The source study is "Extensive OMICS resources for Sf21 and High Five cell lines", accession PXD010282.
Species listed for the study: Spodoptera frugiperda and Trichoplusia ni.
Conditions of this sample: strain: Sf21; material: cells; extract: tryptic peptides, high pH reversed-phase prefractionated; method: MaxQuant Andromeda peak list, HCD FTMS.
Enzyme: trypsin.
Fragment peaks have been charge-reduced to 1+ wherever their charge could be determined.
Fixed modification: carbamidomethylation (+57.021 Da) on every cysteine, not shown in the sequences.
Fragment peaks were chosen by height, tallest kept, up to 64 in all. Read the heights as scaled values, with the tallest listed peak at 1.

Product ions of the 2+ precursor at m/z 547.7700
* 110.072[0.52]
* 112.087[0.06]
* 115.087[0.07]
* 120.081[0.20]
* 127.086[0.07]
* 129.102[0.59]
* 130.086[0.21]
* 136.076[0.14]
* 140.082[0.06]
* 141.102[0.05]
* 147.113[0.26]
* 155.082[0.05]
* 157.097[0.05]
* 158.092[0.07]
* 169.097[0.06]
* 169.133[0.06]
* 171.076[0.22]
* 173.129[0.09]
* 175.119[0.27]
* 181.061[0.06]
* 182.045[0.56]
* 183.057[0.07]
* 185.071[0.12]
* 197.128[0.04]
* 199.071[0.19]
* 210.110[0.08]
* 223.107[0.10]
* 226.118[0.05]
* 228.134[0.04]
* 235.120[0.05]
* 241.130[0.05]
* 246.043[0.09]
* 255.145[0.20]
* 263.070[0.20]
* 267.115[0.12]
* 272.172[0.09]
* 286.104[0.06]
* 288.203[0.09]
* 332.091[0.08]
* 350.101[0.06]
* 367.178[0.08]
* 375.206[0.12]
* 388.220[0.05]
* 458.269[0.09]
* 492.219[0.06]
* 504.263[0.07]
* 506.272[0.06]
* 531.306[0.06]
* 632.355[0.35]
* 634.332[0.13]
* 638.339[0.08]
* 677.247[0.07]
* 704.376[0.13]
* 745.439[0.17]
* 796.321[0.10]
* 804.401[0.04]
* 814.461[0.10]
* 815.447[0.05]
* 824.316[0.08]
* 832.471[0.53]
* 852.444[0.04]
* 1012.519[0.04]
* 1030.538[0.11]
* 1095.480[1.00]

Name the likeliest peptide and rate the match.
DM(ox)SITRPMK
Probability: 99%

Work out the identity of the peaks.
| m/z | ion |
|---|---|
| 112.087 | imm. R-NH3 |
| 129.102 | y1-H2O |
| 130.086 | y1-NH3 |
| 147.113 | y1 |
| 199.071 | b2-CH4SO |
| 263.070 | b2 |
| 286.104 | b3-CH4SO |
| 332.091 | b3-H2O |
| 350.101 | b3 |
| 375.206 | y3 |
| 458.269 | internal SITR |
| 531.306 | y4 |
| 632.355 | y5 |
| 745.439 | y6 |
| 814.461 | y7-H2O |
| 815.447 | y7-NH3 |
| 832.471 | y7 |

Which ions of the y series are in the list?
y1, y3, y4, y5, y6 and y7.

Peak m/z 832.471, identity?
The m/z 832.471 peak is y7, meaning the last 7 residues (SITRPMK), charge 1+.